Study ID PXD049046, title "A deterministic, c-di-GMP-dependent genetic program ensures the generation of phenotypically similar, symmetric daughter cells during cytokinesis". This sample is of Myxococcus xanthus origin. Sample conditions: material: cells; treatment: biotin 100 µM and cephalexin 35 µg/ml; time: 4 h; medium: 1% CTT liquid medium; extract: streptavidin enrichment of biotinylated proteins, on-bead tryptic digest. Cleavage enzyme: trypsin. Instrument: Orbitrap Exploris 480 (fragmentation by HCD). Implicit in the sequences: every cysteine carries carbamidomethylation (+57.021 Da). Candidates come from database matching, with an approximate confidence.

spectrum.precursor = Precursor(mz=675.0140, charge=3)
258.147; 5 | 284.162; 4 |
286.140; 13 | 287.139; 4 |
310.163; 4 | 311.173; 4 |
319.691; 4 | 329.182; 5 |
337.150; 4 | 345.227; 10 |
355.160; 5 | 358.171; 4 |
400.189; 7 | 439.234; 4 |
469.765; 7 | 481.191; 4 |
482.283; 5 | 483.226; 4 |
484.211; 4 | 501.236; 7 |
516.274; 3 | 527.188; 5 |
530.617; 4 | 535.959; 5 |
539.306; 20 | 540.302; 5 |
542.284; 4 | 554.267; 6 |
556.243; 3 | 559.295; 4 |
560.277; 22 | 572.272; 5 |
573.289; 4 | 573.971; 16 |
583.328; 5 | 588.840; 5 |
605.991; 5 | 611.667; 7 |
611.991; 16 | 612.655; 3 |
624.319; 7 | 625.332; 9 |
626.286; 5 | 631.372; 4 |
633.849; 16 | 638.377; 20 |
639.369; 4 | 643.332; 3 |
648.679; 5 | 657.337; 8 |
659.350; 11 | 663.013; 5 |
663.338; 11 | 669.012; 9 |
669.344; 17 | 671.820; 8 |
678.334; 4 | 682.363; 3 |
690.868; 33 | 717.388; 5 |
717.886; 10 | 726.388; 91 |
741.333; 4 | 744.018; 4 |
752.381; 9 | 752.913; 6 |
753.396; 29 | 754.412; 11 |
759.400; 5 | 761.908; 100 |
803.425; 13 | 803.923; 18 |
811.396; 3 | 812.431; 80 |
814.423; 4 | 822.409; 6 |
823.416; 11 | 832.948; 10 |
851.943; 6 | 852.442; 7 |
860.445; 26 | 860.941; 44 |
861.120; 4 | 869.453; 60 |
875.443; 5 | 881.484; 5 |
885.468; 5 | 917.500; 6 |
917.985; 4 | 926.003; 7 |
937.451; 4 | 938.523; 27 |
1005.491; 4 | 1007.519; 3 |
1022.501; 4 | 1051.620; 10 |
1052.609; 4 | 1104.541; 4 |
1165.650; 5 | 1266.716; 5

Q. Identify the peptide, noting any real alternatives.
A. GDLNTAANTNLGKDVGHLGR, probability 0.99

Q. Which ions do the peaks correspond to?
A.
345.227  y3 +LGR
482.283  y4 +H
539.306  y5 +G
638.377  y6 +V
319.691  y6 2+
753.396  y7 +D
881.484  y8 +K
938.523  y9 +G
469.765  y9 2+
1051.620  y10 +L
1165.650  y11 +N
583.328  y11 2+
1266.716  y12 +T
633.849  y12 2+
690.868  y13 2+ +N
726.388  y14 2+ +A
761.908  y15 2+ +A
812.431  y16 2+ +T
869.453  y17 2+ +N
926.003  y18 2+ +L
286.140  b3 +GDL
400.189  b4 +N
501.236  b5 +T
572.272  b6 +A
311.173  y6-NH3 2+
625.332  y12-NH3 2+
682.363  y13-NH3 2+
717.388  y14-H2O 2+
717.886  y14-NH3 2+
752.913  y15-H2O 2+
803.425  y16-H2O 2+
803.923  y16-NH3 2+
860.445  y17-H2O 2+
860.941  y17-NH3 2+
483.226  b5-H2O
484.211  b5-NH3
554.267  b6-H2O
626.286  b7-NH3
258.147  a3
669.012  p-H2O 3+
669.344  p-NH3 3+
329.182  internal-LNT
358.171  internal-NTAA

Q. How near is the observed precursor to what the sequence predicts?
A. Computed m/z 675.0154, giving -2.0 ppm error.